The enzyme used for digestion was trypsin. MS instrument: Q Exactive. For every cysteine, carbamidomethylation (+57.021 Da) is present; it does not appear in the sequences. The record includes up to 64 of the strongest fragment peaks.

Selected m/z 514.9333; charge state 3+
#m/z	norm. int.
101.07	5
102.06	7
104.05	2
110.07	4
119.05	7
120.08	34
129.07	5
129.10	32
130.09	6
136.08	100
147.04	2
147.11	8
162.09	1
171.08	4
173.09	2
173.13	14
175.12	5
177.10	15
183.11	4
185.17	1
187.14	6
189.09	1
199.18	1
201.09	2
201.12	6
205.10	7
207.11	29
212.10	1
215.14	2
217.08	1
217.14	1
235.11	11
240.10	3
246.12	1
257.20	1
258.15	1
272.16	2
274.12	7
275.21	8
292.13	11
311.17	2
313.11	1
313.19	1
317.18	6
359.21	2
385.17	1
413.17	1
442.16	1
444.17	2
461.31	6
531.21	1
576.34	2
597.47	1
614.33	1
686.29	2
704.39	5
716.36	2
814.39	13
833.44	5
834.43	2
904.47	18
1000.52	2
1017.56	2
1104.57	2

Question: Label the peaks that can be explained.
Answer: [(136.08, "Imm-Y"), (120.08, "Imm-F"), (129.10, "y1-H2O+"), (207.11, "a2+"), (904.47, "y8+"), (177.10, "GF-CO internal"), (173.13, "SL-CO internal"), (235.11, "b2+"), (292.13, "b3+"), (147.11, "y1+"), (275.21, "y2+"), (205.10, "GF internal"), (274.12, "b3-H2O+"), (102.06, "Imm-E"), (201.12, "SL internal"), (130.09, "y1-NH3+"), (461.31, "y4+"), (833.44, "y7+"), (704.39, "y6+"), (101.07, "Imm-Q"), (129.07, "AG internal"), (183.11, "SL-H2O internal"), (1017.56, "y9+"), (576.34, "y5+"), (272.16, "SLA internal"), (201.09, "AE internal"), (1000.52, "y9-NH3+"), (173.09, "AE-CO internal"), (444.17, "AEQD internal"), (257.20, "y2-H2O+")]

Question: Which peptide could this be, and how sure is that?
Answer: YAGFSLAEQDSVKK
Confidence: firm
Other candidates: none

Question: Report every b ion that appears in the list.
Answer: b2 and b3.